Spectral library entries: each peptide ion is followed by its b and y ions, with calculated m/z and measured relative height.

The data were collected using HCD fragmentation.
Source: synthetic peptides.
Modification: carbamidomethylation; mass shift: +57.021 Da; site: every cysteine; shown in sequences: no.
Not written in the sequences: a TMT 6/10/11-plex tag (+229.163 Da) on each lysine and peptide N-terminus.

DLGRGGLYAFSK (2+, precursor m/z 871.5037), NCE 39
345.20 999 b1
376.28 340 y1
393.23 10 b6++
458.28 290 b2
463.31 300 y2
515.30 190 b3
531.30 20 b8++
566.82 10 b9++
610.38 230 y3
642.87 20 y10++
671.40 120 b4
681.41 160 y4
699.41 270 y11++
728.43 30 b5
785.45 40 b6
844.48 110 y5
898.53 20 b7
957.56 30 y6
1014.58 30 y7
1061.59 30 b8
1071.60 100 y8
1132.63 20 b9
1279.70 30 b10
1366.73 40 b11
1397.81 40 y11

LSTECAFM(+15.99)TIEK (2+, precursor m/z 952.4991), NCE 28
343.25 839 b1
376.28 999 y1
430.29 360 b2
505.32 609 y2
531.33 250 b3
618.40 270 y3
660.38 519 b4
719.45 300 y4
820.41 280 b5
866.49 130 y5
891.44 330 b6
1013.55 70 y6
1038.51 220 b7
1084.59 50 y7
1185.55 50 b8
1244.62 60 y8
1286.60 30 b9
1373.66 30 y9
1399.68 40 b10
1528.72 50 b11
1561.74 40 y11

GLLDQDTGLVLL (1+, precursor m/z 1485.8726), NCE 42
287.19 869 b1
400.28 879 b2
513.36 330 b3
628.39 999 b4
756.45 120 b5
871.47 490 b6
972.52 110 b7
1029.54 200 b8
1142.63 40 b9

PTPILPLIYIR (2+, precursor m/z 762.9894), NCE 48
175.12 999 y1
288.20 160 y2
327.22 60 b1
428.27 699 b2
451.27 170 y3
525.32 50 b3
549.36 30 y9++
564.35 110 y4
638.41 809 b4
677.43 40 y5
751.49 809 b5
774.49 260 y6
848.54 50 b6
887.57 70 y7
961.63 130 b7
1000.66 20 y8
1074.71 20 b8
1097.71 190 y9
1198.76 20 y10
1350.86 30 b10

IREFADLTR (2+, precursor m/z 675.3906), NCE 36
175.12 619 y1
276.17 40 y2
343.25 70 b1
389.25 999 y3
481.27 400 b6++
499.36 40 b2
504.28 50 y4
537.81 80 b7++
575.31 40 y5
588.33 90 b8++
628.40 40 b3
722.38 90 y6
775.47 20 b4
846.50 50 b5
851.43 100 y7
961.53 879 b6
1007.53 20 y8
1074.61 60 b7
1175.66 250 b8